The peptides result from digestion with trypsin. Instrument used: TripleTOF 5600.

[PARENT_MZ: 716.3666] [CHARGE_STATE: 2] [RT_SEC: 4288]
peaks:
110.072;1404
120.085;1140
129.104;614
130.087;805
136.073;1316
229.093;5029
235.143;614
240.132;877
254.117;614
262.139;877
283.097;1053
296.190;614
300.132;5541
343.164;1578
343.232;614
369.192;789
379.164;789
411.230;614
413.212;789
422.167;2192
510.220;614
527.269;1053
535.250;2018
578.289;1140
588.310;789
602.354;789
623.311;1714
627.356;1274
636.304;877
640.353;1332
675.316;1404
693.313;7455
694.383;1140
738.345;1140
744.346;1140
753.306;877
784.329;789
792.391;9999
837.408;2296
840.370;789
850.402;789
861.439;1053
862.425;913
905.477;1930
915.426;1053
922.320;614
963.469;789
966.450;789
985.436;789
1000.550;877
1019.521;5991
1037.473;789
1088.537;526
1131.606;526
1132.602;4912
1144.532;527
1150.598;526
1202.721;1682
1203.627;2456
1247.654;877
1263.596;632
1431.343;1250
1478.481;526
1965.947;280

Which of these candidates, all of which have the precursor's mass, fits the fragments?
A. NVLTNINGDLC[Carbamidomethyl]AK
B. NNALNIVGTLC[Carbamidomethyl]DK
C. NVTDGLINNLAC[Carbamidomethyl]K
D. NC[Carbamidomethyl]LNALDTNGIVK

NNALNIVGTLC[Carbamidomethyl]DK (B).

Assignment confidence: 99%
Labelled peaks: y2 = 262.14, y3 = 422.17, y4 = 535.25, y5 = 636.30, y6 = 693.31, y7 = 792.39, y8 = 905.48, y9 = 1019.52, y10 = 1132.60, y11 = 1203.63, b2 = 229.09, b3 = 300.13, b4 = 413.21, b6 = 640.35, y1-H2O = 129.10, y1-NH3 = 130.09, y6-H2O = 675.32, b6-NH3 = 623.31